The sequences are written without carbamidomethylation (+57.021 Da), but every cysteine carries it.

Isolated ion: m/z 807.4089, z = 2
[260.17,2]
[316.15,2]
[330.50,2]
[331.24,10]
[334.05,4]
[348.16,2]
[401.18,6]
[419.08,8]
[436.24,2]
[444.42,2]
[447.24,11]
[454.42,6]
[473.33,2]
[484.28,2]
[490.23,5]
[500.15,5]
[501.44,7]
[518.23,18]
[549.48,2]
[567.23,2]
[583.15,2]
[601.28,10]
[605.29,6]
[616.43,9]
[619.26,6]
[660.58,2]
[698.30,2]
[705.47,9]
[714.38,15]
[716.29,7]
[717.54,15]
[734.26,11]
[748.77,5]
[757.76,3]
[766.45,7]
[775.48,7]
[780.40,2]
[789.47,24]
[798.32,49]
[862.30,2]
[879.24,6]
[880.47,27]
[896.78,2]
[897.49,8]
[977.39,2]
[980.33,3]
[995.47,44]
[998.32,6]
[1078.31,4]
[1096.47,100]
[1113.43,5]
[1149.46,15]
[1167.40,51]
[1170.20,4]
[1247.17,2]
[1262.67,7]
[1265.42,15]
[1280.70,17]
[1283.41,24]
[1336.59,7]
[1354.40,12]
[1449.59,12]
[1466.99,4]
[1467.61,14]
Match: VSM[+15.9949]LATDYTDGLALK (99%)
Modifications: oxidation on M3 | Calculated monoisotopic mass: 1612.8018 Da | Explained intensity: 86% | Bonds covered: 14 of 14 | Source protein: Aldehyde-alcohol dehydrogenase (adhE, A0A136WFY6) | Taxon: Anaerotignum neopropionicum | Termini: one end was not made by the enzyme
Interpreted peaks: 1096.47 [y10]; 1167.40 [y11]; 798.32 [parent-H2O 2+]; 995.47 [y9]; 880.47 [y8]; 1283.41 [b12]; 518.23 [b5]; 1280.70 [y12]; 714.38 [y13 2+]; 717.54 [y7]; 1265.42 [b12-H2O]; 1149.46 [y11-H2O]; 1467.61 [b14]; 1354.40 [b13]; 1449.59 [b14-H2O]; 734.26 [b7]; 447.24 [b4]; 601.28 [b6-H2O]; 331.24 [y3]; 705.47 [y13-H2O 2+]; 616.43 [y6]; 419.08 [a4]; 897.49 [b8]; 1262.67 [y12-H2O]; 501.44 [y5]; 1336.59 [b13-H2O]; 716.29 [b7-H2O]; 998.32 [b9]; 879.24 [b8-H2O]; 619.26 [b6]; 490.23 [a5]; 500.15 [b5-H2O]; 1113.43 [b10]; 334.05 [b3]; 980.33 [b9-H2O]; 757.76 [y14 2+]; 484.28 [y5-NH3]; 260.17 [y2]; 316.15 [b3-H2O]; 444.42 [y4]

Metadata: Species listed for the study: Acetobacterium wieringae and Anaerotignum neopropionicum DSM 3847. Sample details: strain: Acetobacterium wieringae strain JM + Anaerotignum neopropionicum DSM 3847; material: cell pellet; treatment: carbon monoxide with 20 mM acetate; medium: basal medium with 1 mM formate, 0.1 g/L yeast extract, 20 mM acetate, CO/N2/CO2 (50:30:20) headspace; time: day 15; extract: SDS lysate, in-gel trypsin digest; fraction: gel slice 1. The proteins had been digested by trypsin. MS instrument: LTQ Orbitrap | fragmentation: CID. Low-resolution MS/MS; allow 0.5 m/z on fragment masses.